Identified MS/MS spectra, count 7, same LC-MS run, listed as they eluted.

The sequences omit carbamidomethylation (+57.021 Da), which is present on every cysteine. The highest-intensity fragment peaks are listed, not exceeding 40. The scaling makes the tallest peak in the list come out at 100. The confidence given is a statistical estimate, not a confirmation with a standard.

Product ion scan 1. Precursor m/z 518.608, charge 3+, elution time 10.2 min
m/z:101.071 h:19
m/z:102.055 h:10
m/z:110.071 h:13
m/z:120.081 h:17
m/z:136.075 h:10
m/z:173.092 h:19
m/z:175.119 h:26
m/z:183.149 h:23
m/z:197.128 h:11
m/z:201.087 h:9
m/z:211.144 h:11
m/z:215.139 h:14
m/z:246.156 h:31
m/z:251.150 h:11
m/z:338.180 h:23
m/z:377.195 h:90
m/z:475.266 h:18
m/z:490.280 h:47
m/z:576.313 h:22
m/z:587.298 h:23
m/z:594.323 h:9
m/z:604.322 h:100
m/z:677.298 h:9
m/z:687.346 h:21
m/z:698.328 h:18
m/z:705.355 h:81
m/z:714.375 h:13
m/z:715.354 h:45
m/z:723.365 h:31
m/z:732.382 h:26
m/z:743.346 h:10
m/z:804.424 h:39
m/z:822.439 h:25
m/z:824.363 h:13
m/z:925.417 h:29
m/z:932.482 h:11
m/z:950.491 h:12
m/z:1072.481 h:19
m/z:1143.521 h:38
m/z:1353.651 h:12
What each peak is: {"y1 +R": 175.119, "y2 +A": 246.156, "y3 +M": 377.195, "y4 +L": 490.280, "y5 +N": 604.322, "y6 +Q": 732.382, "b5": 594.323, "b6 +E": 723.365, "b7 +V": 822.439, "b8 +Q": 950.491, "y5-NH3": 587.298, "y6-NH3": 715.354, "b4-H2O": 475.266, "b5-H2O": 576.313, "b6-H2O": 705.355, "b7-H2O": 804.424, "b8-H2O": 932.482, "a1": 102.055, "a2": 215.139, "internal-LH": 251.150, "imm. Q": 101.071, "imm. H": 110.071}
Possible sequences:
1. ELLHTEVQNLMAR (high)

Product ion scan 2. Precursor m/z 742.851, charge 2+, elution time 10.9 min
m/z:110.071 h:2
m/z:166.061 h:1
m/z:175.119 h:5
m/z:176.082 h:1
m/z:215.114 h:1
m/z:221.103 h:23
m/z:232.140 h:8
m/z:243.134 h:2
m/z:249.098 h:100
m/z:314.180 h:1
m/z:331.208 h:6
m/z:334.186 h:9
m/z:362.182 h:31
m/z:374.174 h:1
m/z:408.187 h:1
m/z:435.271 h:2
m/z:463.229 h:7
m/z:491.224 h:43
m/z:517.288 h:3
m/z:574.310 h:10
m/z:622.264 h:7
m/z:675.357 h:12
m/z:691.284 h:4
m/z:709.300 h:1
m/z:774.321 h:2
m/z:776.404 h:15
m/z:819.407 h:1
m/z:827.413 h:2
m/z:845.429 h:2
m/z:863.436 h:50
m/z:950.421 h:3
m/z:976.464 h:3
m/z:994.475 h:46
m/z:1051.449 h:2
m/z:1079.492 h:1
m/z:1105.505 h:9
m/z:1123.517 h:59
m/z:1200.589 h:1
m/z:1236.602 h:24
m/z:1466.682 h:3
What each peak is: {"y1 +R": 175.119, "y2 +G": 232.140, "y3 +V": 331.208, "y4 +W": 517.288, "y5 +G": 574.310, "y6 +T": 675.357, "y7 +T": 776.404, "y8 +S": 863.436, "y9 +M": 994.475, "y10 +E": 1123.517, "y11 +I": 1236.602, "b2 +[-17.0265]-QH": 249.098, "b3 +I": 362.182, "b4 +E": 491.224, "b5 +M": 622.264, "b6 +S": 709.300, "y2-NH3": 215.114, "y3-NH3": 314.180, "y8-H2O": 845.429, "y9-H2O": 976.464, "y10-H2O": 1105.505, "b6-H2O": 691.284, "a2": 221.103, "a3": 334.186, "a4": 463.229, "internal-IE": 243.134, "internal-IEM": 374.174, "imm. H": 110.071}
Possible sequences:
1. [-17.0265]-QHIEMSTTGWVGR (high)

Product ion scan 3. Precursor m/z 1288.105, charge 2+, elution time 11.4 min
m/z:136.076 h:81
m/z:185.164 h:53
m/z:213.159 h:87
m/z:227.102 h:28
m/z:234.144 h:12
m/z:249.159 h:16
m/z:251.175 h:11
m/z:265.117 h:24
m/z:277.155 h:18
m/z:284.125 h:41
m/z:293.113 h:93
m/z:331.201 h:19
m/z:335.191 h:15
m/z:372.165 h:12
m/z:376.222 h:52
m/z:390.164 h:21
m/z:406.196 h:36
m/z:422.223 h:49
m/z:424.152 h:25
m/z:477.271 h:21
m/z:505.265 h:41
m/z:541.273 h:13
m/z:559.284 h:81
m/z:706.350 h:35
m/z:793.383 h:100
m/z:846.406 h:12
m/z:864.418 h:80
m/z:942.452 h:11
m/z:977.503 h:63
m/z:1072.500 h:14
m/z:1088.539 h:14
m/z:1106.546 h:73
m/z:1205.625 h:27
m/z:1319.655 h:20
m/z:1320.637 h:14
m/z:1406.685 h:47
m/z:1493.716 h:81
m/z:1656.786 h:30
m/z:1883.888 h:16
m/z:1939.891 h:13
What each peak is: {"y2 +SK": 234.144, "y3 +T": 335.191, "y4 +S": 422.223, "y5 +H": 559.284, "y6 +F": 706.350, "y7 +S": 793.383, "y8 +A": 864.418, "y9 +L": 977.503, "y10 +E": 1106.546, "y12 +NV": 1319.655, "y13 +S": 1406.685, "y14 +S": 1493.716, "y15 +Y": 1656.786, "y18 +GPE": 1939.891, "b2 +VL": 213.159, "b3 +Y": 376.222, "b4 +E": 505.265, "y5-H2O": 541.273, "y8-H2O": 846.406, "y10-H2O": 1088.539, "a2": 185.164, "a4": 477.271, "internal-PE": 227.102, "internal-LY-CO": 249.159, "internal-YE-CO": 265.117, "internal-LY": 277.155, "internal-GPE": 284.125, "internal-YE": 293.113, "internal-SFH": 372.165, "internal-PEY": 390.164, "internal-LYE": 406.196, "internal-YEM": 424.152, "imm. Y": 136.076}
Possible sequences:
1. VLYEMGPEYSSNVELASFHSTSK (high)

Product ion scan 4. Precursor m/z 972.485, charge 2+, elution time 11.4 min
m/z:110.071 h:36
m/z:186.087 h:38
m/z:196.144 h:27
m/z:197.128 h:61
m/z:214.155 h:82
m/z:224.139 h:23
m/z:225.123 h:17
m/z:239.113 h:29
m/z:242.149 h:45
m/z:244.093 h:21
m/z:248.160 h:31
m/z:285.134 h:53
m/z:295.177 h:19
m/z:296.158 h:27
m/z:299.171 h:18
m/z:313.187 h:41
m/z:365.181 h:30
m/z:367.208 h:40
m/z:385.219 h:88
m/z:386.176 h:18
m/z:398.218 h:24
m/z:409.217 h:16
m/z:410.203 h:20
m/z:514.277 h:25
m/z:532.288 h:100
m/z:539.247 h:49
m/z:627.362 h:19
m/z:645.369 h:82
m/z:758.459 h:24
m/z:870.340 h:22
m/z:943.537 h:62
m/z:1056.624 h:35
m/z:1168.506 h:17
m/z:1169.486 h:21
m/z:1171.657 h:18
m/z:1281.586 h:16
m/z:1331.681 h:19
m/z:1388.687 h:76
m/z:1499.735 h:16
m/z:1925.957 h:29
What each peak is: {"y2 +TK": 248.160, "y3 +H": 385.219, "y4 +F": 532.288, "y5 +I": 645.369, "y6 +I": 758.459, "y8 +NA": 943.537, "y9 +I": 1056.624, "y10 +D": 1171.657, "y11 +C": 1331.681, "y12 +G": 1388.687, "b2 +QL": 242.149, "b3 +A": 313.187, "y3-H2O": 367.208, "y4-H2O": 514.277, "y5-H2O": 627.362, "y13-H2O": 1499.735, "b2-H2O": 224.139, "b2-NH3": 225.123, "b3-H2O": 295.177, "b3-NH3": 296.158, "b4-H2O": 409.217, "b4-NH3": 410.203, "b5-NH3": 539.247, "b8-H2O": 870.340, "b11-H2O": 1168.506, "b11-NH3": 1169.486, "b12-H2O": 1281.586, "a2": 214.155, "internal-AN": 186.087, "internal-HT": 239.113, "internal-NE": 244.093, "internal-FH": 285.134, "internal-LAN": 299.171, "internal-IFH": 398.218, "imm. H": 110.071}
Possible sequences:
1. QLANEGCDINAIIFHTK (high)

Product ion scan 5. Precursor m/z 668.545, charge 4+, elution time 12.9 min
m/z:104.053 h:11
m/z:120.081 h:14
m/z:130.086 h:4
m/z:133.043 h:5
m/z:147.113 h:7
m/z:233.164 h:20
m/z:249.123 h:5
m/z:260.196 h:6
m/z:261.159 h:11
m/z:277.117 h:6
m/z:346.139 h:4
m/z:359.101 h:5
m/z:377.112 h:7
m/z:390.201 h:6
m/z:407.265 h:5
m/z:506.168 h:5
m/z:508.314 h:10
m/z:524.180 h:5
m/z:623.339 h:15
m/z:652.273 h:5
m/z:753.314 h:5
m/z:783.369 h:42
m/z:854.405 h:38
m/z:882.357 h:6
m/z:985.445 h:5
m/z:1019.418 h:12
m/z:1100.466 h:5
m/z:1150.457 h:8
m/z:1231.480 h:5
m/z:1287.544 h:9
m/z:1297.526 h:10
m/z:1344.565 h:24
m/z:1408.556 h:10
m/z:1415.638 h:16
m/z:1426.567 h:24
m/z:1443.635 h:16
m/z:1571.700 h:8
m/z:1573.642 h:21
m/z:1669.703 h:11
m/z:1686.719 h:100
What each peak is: {"y1 +K": 147.113, "y2 +I": 260.196, "y3 +F": 407.265, "y4 +T": 508.314, "y5 +D": 623.339, "y6 +C": 783.369, "y7 +A": 854.405, "y8 +M": 985.445, "y9 +D": 1100.466, "b2 +LF": 261.159, "b3 +E": 390.201, "b10": 1287.544, "b11 +G": 1344.565, "b12 +V": 1443.635, "b13 +Q": 1571.700, "b14 +D": 1686.719, "y1-NH3": 130.086, "b14-NH3": 1669.703, "a2": 233.164, "a12": 1415.638, "internal-TF": 249.123, "internal-FE": 277.117, "internal-CDT-H2O": 359.101, "internal-CDT": 377.112, "internal-CDTF": 524.180, "imm. M": 104.053, "imm. F": 120.081, "imm. C(cam)": 133.043}
Possible sequences:
1. LFEFMHETHDGVQDMACDTFIK (high)

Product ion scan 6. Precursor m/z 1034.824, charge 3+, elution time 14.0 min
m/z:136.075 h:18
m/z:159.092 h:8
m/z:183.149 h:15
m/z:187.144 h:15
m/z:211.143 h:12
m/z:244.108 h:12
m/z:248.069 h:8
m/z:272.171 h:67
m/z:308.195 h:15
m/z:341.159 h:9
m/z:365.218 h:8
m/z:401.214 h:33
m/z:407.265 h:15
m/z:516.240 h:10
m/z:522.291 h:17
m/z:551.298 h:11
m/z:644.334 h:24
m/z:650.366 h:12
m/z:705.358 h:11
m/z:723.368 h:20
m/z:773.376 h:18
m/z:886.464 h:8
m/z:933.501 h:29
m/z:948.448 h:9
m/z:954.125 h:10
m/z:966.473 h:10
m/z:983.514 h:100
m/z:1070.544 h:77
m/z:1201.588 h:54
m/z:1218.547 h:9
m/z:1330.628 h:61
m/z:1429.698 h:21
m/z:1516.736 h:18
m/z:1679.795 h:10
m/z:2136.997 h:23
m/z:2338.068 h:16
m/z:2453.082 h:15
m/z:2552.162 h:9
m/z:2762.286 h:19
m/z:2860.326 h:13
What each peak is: {"y2 +PR": 272.171, "y3 +E": 401.214, "y4 +D": 516.240, "y5 +K": 644.334, "y6 +E": 773.376, "y7 +I": 886.464, "y8 +P": 983.514, "y9 +S": 1070.544, "y10 +M": 1201.588, "y11 +E": 1330.628, "y12 +V": 1429.698, "y13 +S": 1516.736, "y14 +Y": 1679.795, "y18": 2136.997, "y21 +GGS": 2338.068, "y22 +D": 2453.082, "y23 +V": 2552.162, "y25 +PL": 2762.286, "b2 +WG": 244.108, "b3 +P": 341.159, "b5 +PL": 551.298, "b6 +V": 650.366, "b10": 966.473, "y22-NH3++": 1218.547, "b10-H2O": 948.448, "internal-PL-CO": 183.149, "internal-PL": 211.143, "internal-SC": 248.069, "internal-PPL": 308.195, "internal-GPPL": 365.218, "internal-PPLV": 407.265, "internal-PPLVD": 522.291, "imm. Y": 136.075, "imm. W": 159.092}
Possible sequences:
1. WGPPLVDGGSPISCYSVEMSPIEKDEPR (high)

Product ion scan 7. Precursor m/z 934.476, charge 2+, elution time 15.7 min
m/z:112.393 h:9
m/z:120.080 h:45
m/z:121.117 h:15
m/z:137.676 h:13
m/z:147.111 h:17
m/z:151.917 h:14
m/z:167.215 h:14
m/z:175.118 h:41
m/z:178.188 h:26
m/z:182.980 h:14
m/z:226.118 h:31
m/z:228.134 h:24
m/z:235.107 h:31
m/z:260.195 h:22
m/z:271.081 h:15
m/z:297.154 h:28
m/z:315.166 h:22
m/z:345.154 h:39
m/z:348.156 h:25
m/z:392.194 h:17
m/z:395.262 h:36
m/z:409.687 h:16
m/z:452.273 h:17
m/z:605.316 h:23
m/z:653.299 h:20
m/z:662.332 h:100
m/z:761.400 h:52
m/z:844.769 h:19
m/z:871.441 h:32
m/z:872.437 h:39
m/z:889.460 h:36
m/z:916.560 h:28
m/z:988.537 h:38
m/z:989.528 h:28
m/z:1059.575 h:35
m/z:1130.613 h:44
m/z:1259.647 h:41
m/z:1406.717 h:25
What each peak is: {"y1 +K": 147.111, "y2 +L": 260.195, "y5 +TED": 605.316, "y6 +G": 662.332, "y7 +V": 761.400, "y8 +Q": 889.460, "y9 +V": 988.537, "y10 +A": 1059.575, "y11 +A": 1130.613, "y12 +E": 1259.647, "y13 +F": 1406.717, "b3 +AGV": 228.134, "b4 +S": 315.166, "y8-H2O": 871.441, "y8-NH3": 872.437, "b4-H2O": 297.154, "internal-SF": 235.107, "internal-FEA": 348.156, "imm. F": 120.080}
Possible sequences:
1. AGVSFFEAAVQVGTEDLK (high)

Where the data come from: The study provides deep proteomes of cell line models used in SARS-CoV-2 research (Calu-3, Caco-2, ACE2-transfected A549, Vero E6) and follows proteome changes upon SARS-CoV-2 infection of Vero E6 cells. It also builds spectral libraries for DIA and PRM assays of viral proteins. The protease used was trypsin. Note that the instrument was Orbitrap Fusion Lumos.